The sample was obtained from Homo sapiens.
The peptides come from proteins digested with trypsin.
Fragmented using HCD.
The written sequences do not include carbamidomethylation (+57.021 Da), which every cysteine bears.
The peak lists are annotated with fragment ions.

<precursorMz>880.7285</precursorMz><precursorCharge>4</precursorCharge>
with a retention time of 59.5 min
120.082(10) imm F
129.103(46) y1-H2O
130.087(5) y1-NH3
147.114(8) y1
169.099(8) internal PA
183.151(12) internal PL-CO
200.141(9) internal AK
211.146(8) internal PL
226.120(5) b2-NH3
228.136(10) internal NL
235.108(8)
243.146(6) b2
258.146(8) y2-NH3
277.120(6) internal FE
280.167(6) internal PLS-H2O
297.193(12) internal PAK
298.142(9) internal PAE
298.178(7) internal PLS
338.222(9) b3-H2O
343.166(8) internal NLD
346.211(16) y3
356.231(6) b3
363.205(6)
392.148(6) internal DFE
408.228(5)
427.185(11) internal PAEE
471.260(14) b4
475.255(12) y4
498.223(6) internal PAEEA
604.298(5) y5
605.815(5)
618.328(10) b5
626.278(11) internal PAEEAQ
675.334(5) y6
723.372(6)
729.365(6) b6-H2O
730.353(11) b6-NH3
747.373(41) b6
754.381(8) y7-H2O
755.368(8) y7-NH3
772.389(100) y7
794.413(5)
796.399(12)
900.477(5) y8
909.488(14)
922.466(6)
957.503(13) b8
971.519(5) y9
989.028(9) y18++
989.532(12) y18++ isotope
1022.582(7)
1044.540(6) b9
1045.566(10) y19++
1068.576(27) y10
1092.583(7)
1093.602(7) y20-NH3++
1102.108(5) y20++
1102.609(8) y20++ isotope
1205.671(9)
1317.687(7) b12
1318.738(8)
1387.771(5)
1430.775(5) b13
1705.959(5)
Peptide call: KNLDFEPLSTTALILEDRPANLPAKPAEEAQK
Confidence in the match: 99%
Other contenders: none
Modifications: none | Intensity explained: 85% | Cleavages seen: 19 of 31 | Protein match: TBC1 domain family member 14 (TBC1D14, Q9P2M4) | Species: Homo sapiens | Measured neutral mass: 3518.885 Da | Residues the ladder does not order: K1-N2, P7-L8, T10-A12, L15-L22, A30-Q31